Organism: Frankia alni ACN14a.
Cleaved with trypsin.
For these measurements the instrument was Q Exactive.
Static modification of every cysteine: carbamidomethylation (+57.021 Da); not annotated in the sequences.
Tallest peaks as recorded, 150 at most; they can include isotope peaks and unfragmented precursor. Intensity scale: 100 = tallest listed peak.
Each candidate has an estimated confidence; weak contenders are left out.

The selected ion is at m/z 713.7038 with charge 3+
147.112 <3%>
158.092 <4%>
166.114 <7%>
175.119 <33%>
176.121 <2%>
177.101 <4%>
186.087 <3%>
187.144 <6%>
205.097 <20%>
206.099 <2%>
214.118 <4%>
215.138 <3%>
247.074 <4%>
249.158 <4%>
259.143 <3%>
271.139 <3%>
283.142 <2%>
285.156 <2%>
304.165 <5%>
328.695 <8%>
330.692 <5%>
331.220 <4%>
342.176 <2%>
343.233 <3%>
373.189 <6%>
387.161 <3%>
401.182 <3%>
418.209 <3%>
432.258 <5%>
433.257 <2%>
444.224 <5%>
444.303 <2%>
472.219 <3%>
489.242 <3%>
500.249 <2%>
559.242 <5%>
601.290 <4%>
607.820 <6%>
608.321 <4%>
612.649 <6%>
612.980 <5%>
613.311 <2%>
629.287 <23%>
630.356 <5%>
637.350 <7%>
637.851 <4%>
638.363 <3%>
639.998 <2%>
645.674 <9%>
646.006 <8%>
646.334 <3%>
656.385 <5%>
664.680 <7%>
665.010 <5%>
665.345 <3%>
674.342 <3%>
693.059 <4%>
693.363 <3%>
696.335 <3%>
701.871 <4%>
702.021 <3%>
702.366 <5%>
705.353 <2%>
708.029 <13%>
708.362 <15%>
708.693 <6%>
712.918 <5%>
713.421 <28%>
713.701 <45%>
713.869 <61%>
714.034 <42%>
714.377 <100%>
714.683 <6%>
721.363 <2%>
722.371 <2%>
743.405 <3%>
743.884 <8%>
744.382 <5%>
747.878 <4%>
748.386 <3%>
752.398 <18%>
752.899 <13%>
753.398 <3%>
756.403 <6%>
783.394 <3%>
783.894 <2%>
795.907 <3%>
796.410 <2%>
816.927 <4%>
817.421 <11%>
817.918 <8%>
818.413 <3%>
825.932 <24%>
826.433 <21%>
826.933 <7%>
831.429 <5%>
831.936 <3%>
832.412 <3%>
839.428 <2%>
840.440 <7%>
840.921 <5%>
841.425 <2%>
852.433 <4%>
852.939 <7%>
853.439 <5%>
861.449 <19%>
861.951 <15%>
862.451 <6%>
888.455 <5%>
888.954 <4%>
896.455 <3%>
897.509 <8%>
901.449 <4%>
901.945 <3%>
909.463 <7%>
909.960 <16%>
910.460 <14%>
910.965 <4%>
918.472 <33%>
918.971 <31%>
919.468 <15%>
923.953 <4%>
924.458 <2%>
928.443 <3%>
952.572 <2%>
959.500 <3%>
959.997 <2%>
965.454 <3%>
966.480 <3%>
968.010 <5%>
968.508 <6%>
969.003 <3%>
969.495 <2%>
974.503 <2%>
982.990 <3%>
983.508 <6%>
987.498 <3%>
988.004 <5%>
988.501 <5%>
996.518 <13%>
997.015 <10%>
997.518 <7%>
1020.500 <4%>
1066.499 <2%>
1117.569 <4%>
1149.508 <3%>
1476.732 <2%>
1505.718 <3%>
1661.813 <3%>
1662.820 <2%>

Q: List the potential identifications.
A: FGVNAFTESLRQEVTERR (prob. 0.99)

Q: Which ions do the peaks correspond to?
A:
713.70: prec+++
714.03: prec+++ M+1
175.12: y1
918.47: y15++
918.97: y15++ M+1
825.93: y13++
826.43: y13++ M+1
205.10: b2
861.45: y14++
752.40: y12++
909.96: y15-NH3++
708.36: prec-NH3+++ M+1
919.47: y15++ M+2
861.95: y14++ M+1
910.46: y15-NH3++ M+1
996.52: y17++
752.90: y12++ M+1
708.03: prec-NH3+++
817.42: y13-NH3++
997.02: y17++ M+1
645.67: y16+++
646.01: y16+++ M+1
817.92: y13-NH3++ M+1
743.88: y12-NH3++
166.11: y2++
637.35: y10++
852.94: y14-NH3++
664.68: y17+++
997.52: y17++ M+2
909.46: y15-H2O++
826.93: y13++ M+2
612.65: y15+++
708.69: prec-NH3+++ M+2
862.45: y14++ M+2
968.51: y16++ M+1
988.00: y17-NH3++
702.37: y11++ M+1
988.50: y17-NH3++ M+1
665.01: y17+++ M+1
330.69: y5++
304.17: b3
853.44: y14-NH3++ M+1
968.01: y16++
744.38: y12-NH3++ M+1
612.98: y15+++ M+1
177.10: a2
701.87: y11++
331.22: y2
910.97: y15-NH3++ M+2
816.93: y13-H2O++
214.12: int VN
158.09: y1-NH3
637.85: y10++ M+1
959.50: y16-NH3++
418.21: b4
753.40: y12++ M+2
186.09: int NA
489.24: b5
401.18: b4-NH3
693.36: y11-NH3++
969.00: y16++ M+2
982.99: b17++
818.41: y13-NH3++ M+2
665.35: y17+++ M+2
271.14: int GVN
472.22: b5-NH3
613.31: y15+++ M+2
342.18: int GVNA
960.00: y16-NH3++ M+1
206.10: b2 M+1
285.16: int VNA
176.12: y1 M+1